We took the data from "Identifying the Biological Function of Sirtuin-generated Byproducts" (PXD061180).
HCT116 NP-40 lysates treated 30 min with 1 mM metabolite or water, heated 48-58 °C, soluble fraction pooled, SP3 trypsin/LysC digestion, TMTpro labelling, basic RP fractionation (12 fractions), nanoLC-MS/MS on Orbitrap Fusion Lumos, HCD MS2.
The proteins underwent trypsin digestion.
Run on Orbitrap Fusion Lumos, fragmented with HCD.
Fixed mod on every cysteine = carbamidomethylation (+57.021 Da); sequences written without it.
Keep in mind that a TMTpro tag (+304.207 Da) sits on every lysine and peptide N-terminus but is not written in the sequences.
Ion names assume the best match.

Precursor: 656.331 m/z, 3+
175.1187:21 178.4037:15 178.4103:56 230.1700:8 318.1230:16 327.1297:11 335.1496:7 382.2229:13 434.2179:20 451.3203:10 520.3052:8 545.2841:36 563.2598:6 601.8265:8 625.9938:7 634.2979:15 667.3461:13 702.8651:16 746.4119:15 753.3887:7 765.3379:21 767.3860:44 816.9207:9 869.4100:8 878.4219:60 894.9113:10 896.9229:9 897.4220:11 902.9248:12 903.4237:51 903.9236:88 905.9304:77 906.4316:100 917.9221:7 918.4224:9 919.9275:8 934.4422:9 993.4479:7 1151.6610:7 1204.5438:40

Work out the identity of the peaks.
mz,ion
175.1187,y1+
318.1230,y2-NH3+
327.1297,PND internal
335.1496,y2+
382.2229,b4++
434.2179,y3+
520.3052,b2+
545.2841,b7++
563.2598,y4+
601.8265,b8++
634.2979,y5+
667.3461,b9++
702.8651,b10++
746.4119,b4-NH3+
765.3379,y6+
767.3860,b11++
816.9207,b12++
878.4219,y7+
993.4479,y8+
1204.5438,y10+

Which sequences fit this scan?
1. SQSRPNDIMAEVCR, probability 99%

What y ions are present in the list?
y1, y2, y3, y4, y5, y6, y7, y8 and y10.

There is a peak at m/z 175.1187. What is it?
m/z 175.1187 represents y1+, namely the last residue (R), charge 1+.